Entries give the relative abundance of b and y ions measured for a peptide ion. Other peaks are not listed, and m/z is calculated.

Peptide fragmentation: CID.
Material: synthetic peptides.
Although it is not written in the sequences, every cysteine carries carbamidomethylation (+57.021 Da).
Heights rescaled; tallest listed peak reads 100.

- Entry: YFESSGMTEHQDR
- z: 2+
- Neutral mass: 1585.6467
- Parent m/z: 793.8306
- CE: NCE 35
- 290.146=5 (y2)
- 311.139=19 (b2)
- 418.204=19 (y3)
- 440.182=12 (b3)
- 458.701=1 (y7++)
- 487.211=5 (y8++)
- 527.214=5 (b4)
- 530.727=8 (y9++)
- 555.263=69 (y4)
- 574.243=42 (y10++)
- 614.246=3 (b5)
- 638.765=71 (y11++)
- 649.261=2 (b11++)
- 671.267=4 (b6)
- 684.306=32 (y5)
- 712.299=36 (y12++)
- 785.354=100 (y6)
- 802.308=3 (b7)
- 903.355=5 (b8)
- 916.394=28 (y7)
- 973.416=88 (y8)
- 1032.398=9 (b9)
- 1060.448=63 (y9)
- 1147.480=77 (y10)
- 1169.457=23 (b10)
- 1276.522=34 (y11)
- 1297.515=12 (b11)
- 1412.542=22 (b12)
- 1423.591=1 (y12)
$$$$

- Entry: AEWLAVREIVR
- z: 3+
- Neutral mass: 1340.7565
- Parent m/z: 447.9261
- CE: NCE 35
- 201.087=9 (b2)
- 336.711=1 (y5++)
- 386.245=2 (y6++)
- 387.271=3 (y3)
- 421.764=7 (y7++)
- 478.253=9 (b8++)
- 500.250=1 (b4)
- 571.287=100 (b5)
- 635.867=3 (y10++)
$$$$

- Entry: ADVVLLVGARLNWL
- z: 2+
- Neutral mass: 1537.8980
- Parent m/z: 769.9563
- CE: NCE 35
- 318.181=13 (y2)
- 385.208=2 (b4)
- 415.238=3 (y7++)
- 432.224=8 (y3)
- 498.292=8 (b5)
- 545.308=12 (y4)
- 554.348=2 (b11++)
- 611.376=24 (b6)
- 701.409=15 (y5)
- 704.409=100 (b13++)
- 710.445=31 (b7)
- 734.438=2 (y13++)
- 772.446=6 (y6)
- 829.468=38 (y7)
- 838.503=13 (b9)
- 928.536=14 (y8)
- 994.604=44 (b10)
- 1041.620=6 (y9)
- 1107.688=36 (b11)
- 1154.704=3 (y10)
- 1221.731=46 (b12)
$$$$

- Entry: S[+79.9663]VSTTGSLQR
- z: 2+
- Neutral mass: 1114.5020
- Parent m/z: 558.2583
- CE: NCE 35
- 175.119=23 (y1)
- 267.074=35 (b2)
- 303.178=18 (y2)
- 331.185=7 (y6++)
- 354.106=18 (b3)
- 381.709=4 (y7++)
- 416.262=100 (y3)
- 425.225=15 (y8++)
- 455.154=43 (b4)
- 474.759=4 (y9++)
- 503.294=40 (y4)
- 613.223=5 (b6)
- 661.363=34 (y6)
- 700.255=12 (b7)
- 762.410=43 (y7)
- 813.339=21 (b8)
- 849.442=64 (y8)
- 941.398=17 (b9)
$$$$